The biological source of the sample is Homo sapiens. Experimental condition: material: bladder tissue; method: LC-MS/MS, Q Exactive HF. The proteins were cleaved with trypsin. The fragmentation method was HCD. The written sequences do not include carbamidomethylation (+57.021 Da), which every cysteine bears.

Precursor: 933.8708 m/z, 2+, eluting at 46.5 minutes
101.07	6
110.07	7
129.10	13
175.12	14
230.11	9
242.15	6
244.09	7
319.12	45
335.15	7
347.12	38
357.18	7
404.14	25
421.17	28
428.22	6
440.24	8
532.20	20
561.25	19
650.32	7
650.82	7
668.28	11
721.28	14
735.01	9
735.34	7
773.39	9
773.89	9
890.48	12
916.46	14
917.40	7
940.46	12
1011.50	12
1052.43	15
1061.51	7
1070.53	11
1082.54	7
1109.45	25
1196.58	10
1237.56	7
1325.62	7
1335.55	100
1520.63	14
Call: CWGQPEGPYACPECR
Probability: 99%
Modifications: only the fixed ones
Precursor mass error: -0.7 ppm
Explained intensity: 59%
Bonds covered: 9 of 14
Protein: E3 ubiquitin-protein ligase TRIM11 (TRIM11, Q96F44)
Position in protein: 43-57
Species: Homo sapiens
Neutral mass: 1865.727 Da
Ion assignments:
| m/z | ion |
|---|---|
| 175.12 | y1 |
| 335.15 | y2 |
| 561.25 | y4 |
| 721.28 | y5 |
| 1052.43 | y8 |
| 1109.45 | y9 |
| 1335.55 | y11 |
| 668.28 | y11++ |
| 1520.63 | y13 |
| 347.12 | b2 |
| 404.14 | b3 |
| 532.20 | b4 |
| 319.12 | a2 |
| 101.07 | imm. Q |